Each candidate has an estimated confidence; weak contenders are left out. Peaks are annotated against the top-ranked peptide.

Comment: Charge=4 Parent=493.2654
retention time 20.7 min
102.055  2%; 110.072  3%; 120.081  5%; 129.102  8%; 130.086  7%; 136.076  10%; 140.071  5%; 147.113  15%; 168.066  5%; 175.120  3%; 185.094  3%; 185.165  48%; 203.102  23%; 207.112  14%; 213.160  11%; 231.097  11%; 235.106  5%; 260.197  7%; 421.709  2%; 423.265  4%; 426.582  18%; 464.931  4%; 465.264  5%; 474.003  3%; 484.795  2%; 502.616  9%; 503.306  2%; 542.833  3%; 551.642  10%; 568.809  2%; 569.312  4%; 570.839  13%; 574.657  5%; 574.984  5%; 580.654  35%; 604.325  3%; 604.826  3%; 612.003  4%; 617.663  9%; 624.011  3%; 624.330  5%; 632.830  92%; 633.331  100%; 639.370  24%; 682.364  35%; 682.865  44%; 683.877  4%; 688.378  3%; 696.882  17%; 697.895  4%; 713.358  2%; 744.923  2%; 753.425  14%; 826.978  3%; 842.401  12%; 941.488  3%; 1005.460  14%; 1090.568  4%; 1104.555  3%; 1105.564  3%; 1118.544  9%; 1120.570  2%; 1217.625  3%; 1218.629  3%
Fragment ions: 102.055 [imm(E)] | 110.072 [imm(H)] | 120.081 [imm(F)] | 175.120 [y1] | 203.102 [a2] | 231.097 [b2] | 426.582 [y10+++] | 502.616 [y12+++] | 551.642 [y13+++] | 570.839 [y9++] | 580.654 [y14+++] | 639.370 [y10++] | 696.882 [y11++] | 753.425 [y12++]
Best match: TESFLDHGHKVRFQLR
Confidence: 0.90
Modified residues: none
Chemical formula: C88H136N28O24
Theoretical neutral mass: 1969.0282 Da
Precursor error: +2.2 ppm
Explained intensity: 25%
Backbone bonds with an ion: 7 of 15
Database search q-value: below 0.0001
Organism: Akkermansia muciniphila
Measured neutral mass: 1969.032 Da
Residues whose order the peaks leave open: T1-E2, G8-L15

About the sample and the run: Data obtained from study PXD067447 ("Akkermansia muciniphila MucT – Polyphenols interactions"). Origin (species): Akkermansia muciniphila ATCC BAA-835. The sample: strain: MucT (ATCC BAA-835); material: cells; medium: basal medium; treatment: vehicle control; time: 21 h. The enzyme used for digestion was trypsin. Setup: Orbitrap Exploris 480, HCD.